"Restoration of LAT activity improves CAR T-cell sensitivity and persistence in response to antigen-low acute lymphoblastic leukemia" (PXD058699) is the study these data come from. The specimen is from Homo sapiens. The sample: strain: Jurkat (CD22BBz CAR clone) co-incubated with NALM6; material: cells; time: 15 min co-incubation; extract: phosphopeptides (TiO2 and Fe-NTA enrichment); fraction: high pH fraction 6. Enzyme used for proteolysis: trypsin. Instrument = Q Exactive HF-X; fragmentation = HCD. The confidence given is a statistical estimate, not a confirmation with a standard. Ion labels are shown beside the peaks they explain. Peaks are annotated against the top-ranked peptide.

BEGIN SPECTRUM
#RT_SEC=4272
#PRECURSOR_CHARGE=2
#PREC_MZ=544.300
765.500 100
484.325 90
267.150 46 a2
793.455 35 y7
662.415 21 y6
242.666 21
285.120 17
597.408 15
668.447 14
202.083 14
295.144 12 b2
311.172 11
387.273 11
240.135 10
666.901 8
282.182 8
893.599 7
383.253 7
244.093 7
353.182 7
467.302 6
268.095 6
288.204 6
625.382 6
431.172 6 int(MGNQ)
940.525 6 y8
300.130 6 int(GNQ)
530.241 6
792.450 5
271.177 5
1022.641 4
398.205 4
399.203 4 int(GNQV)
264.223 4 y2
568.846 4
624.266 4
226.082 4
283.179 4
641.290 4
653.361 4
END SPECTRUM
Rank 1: FFMGNQVLK[+4.0251]
Probability: 99%
PTMs: a SILAC label on K9 | Matched intensity: 25% | Protein: X-ray repair cross-complementing protein 5 (XRCC5, P13010) | Organism: Homo sapiens